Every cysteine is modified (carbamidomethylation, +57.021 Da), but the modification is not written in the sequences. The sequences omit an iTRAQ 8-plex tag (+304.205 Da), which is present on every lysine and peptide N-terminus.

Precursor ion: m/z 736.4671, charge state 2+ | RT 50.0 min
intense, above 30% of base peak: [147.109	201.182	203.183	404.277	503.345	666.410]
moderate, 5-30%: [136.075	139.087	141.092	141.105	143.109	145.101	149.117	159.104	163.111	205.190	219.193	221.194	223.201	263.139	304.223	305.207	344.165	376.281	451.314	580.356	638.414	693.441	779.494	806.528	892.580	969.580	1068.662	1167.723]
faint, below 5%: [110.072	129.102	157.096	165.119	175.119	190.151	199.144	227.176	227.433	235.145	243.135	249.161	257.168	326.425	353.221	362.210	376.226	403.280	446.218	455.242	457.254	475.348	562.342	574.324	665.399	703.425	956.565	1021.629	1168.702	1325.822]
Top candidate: VVYILEK
Chance of being right: 0.99
Mods: only the fixed ones | Intensity explained: 50% | Bonds covered: 6 of 6 | From protein: DIS3-like exonuclease 2 (DIS3L2, A0A8C2N9K9) | Residues: 235-241 | Species: Capra hircus | Observed mass: 1470.920 Da | Order taken from the database: none
Annotation:
m/z 136.08: immonium Y
m/z 227.18: int. IL
m/z 235.15: int. VY-CO
m/z 243.14: int. LE
m/z 263.14: int. VY
m/z 376.28: a(1)+
m/z 404.28: b(1)+
m/z 451.31: y(1)+
m/z 475.35: a(2)+
m/z 503.35: b(2)+
m/z 562.34: y(2)-H2O+
m/z 580.36: y(2)+
m/z 638.41: a(3)+
m/z 666.41: b(3)+
m/z 693.44: y(3)+
m/z 779.49: b(4)+
m/z 806.53: y(4)+
m/z 892.58: b(5)+
m/z 969.58: y(5)+
m/z 1021.63: b(6)+
m/z 1068.66: y(6)+

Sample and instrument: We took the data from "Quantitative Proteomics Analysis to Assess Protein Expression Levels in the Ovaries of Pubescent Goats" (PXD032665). This sample is of Capra hircus origin. Experimental condition: strain: Anhui white goat; material: ovary; itraq mix: prepubertal and pubertal ovaries. Proteins were subjected to digestion with trypsin. Instrument of acquisition: Q Exactive HF.